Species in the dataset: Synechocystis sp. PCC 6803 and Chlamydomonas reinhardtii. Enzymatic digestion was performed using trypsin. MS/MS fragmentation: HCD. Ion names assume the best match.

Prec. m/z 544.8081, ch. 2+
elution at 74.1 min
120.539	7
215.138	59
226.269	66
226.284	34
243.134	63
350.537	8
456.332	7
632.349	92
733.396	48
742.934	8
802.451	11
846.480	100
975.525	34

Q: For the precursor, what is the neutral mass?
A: 1087.602 Da, the result of (m/z minus 1.00728) times 2.

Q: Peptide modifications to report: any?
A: Modifications to report: none.

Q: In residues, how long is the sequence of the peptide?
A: The peptide has 9 residues.

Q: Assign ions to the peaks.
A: y5 at 632.349 | y6 at 733.396 | y7 at 846.480 | y8 at 975.525 | b2 at 243.134 | a2 at 215.138

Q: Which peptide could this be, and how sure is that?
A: IELTPNFVR
ID confidence: 99%

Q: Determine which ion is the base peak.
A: m/z 846.480 corresponds to y7, i.e. the last 7 residues (LTPNFVR), charge 1+.

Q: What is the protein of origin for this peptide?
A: Phosphatase PP2A regulatory subunit A/Splicing factor 3B subunit 1-like HEAT repeat domain-containing protein (CHLRE_11g477300v5, A0A2K3D8G0, Chlamydomonas reinhardtii), residues 278 to 286.